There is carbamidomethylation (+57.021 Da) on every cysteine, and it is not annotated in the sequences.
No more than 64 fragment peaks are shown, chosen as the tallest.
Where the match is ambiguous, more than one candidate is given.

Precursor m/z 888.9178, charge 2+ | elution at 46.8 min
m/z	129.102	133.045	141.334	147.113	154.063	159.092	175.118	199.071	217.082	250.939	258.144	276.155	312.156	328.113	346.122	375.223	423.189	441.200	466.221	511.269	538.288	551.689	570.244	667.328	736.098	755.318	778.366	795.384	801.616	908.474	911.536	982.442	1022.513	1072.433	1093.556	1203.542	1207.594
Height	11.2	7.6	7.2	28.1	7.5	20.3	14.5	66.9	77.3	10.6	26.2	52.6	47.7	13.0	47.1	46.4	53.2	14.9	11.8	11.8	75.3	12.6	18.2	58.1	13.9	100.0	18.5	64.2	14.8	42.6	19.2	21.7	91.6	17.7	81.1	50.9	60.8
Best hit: [-17.0265]-QLSEENANLQEYVEK (confident, 99%)
PTMs: cyclisation to pyroglutamate on the N-terminus
Elemental formula: C76H117N19O30
Calculated mass: 1775.8214 Da
Intensity explained: 84%
Bonds covered: 12 of 14
From protein: Microtubule-associated tumor suppressor candidate 2 (MTUS2, Q5JR59)
Position in protein: 1300-1314
Taxon: Homo sapiens
Precursor neutral mass: 1775.821 Da
Marked peaks:
* 129.102 = y1-H2O
* 147.113 = y1
* 199.071 = int. SE-H2O
* 217.082 = int. SE
* 258.144 = y2-H2O
* 276.155 = y2
* 312.156 = b3
* 328.113 = int. SEE-H2O
* 346.122 = int. SEE
* 375.223 = y3
* 423.189 = b4-H2O
* 441.200 = b4
* 538.288 = y4
* 570.244 = b5
* 667.328 = y5
* 755.318 = b7
* 778.366 = y6-NH3
* 795.384 = y6
* 908.474 = y7
* 982.442 = b9
* 1022.513 = y8
* 1093.556 = y9
* 1207.594 = y10

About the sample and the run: Sample origin: Homo sapiens. Enzymatic digestion was performed using trypsin. For these spectra the fragmentation method was HCD.